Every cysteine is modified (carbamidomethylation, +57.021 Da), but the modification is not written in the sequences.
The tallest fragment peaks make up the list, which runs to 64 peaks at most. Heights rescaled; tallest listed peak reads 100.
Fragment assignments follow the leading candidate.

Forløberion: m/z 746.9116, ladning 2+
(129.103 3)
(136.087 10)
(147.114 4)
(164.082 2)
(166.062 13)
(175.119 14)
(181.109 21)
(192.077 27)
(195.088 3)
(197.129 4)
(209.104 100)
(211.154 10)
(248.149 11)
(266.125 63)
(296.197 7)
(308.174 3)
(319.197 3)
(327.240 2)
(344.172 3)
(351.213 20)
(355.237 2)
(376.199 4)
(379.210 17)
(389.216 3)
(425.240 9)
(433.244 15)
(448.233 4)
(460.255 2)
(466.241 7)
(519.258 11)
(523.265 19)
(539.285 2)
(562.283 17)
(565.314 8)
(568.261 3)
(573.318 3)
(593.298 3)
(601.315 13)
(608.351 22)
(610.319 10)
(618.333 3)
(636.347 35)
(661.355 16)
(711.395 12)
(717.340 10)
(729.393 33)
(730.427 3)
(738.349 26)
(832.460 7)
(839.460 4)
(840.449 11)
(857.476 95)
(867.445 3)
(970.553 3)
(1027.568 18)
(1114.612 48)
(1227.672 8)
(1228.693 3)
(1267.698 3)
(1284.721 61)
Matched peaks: 209.104 b(2); 857.476 y(8); 266.125 b(3); 1284.721 y(13); 1114.612 y(11); 636.347 b(7); 608.351 a(7); 181.109 a(2); 351.213 a(4); 523.265 b(6); 1027.568 y(10); 562.283 y(5); 379.210 b(4); 661.355 y(6); 433.244 y(4); 711.395 y(14)++; 840.449 y(8)-NH3; 610.319 internal PVVENA; 425.240 internal PVVE; 296.197 internal PVV; 832.460 b(9); 466.241 b(5); 839.460 y(8)-H2O; 197.129 internal PV; 147.114 y(1); 448.233 b(5)-H2O; 970.553 y(9); 1267.698 y(13)-NH3; 319.197 y(3); 129.103 y(1)-H2O; 195.088 internal HG; 618.333 b(7)-H2O; 308.174 internal HGI; 539.285 internal PVVEN
Peptide: AHGISGIPVVENATK (confidence 0.99)
Formula: C65H109N19O21
Calculated monoisotopic mass: 1491.8045 Da
Mass error: +2.7 ppm
Share of listed intensity explained: 74%
Backbone bonds with an ion: 12 of 14
From protein: Inosine-5'-monophosphate dehydrogenase (guaB, Q577G1)
Taxon: Brucella abortus
Order not shown by the fragments: P8-V9, A13-T14

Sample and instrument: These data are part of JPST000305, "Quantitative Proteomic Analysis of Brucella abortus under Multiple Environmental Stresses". The origin of the sample is Brucella abortus. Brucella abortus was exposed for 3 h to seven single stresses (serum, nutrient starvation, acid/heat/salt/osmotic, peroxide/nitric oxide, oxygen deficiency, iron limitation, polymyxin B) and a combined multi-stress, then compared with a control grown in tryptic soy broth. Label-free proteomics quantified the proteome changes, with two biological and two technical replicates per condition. Experimental condition: strain: 104-M; material: cells. Proteolysis was carried out with trypsin. Note that the instrument was Q Exactive.